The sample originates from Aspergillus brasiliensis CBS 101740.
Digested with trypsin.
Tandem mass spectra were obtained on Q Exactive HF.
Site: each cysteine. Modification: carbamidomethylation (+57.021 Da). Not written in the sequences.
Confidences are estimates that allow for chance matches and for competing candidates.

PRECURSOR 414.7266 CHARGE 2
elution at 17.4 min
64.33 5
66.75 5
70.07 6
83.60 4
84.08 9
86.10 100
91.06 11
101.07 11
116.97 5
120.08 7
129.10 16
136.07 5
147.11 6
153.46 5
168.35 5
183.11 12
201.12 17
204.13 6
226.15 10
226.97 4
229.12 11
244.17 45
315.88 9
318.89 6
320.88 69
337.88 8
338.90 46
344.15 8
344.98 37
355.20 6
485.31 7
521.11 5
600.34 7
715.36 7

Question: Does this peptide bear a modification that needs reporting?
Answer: No modifications to list.

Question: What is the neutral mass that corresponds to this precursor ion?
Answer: 827.439 Da, found by subtracting 1.00728 from the m/z and multiplying the difference by 2.

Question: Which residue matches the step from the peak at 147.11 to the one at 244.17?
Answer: It works out to 97.06, which fits proline (P) (residue mass 97.05).

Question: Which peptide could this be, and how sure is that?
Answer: LDDLQPK
Conf.: 99%

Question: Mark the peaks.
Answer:
* 147.11 = y1 +K
* 244.17 = y2 +P
* 485.31 = y4 +LQ
* 600.34 = y5 +D
* 715.36 = y6 +D
* 229.12 = b2 +LD
* 344.15 = b3 +D
* 129.10 = y1-H2O
* 226.15 = y2-H2O
* 355.20 = y3-NH3
* 201.12 = a2
* 70.07 = imm. P
* 84.08 = imm. K-NH3
* 86.10 = imm. L/I
* 101.07 = imm. Q

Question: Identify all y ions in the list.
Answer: y1, y2, y4, y5 and y6.

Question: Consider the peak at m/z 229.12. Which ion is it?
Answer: m/z 229.12, ion b2, the first 2 residues (LD), charge 1+.

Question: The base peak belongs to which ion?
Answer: m/z 86.10 corresponds to imm. L/I, i.e. the immonium ion of leucine or isoleucine.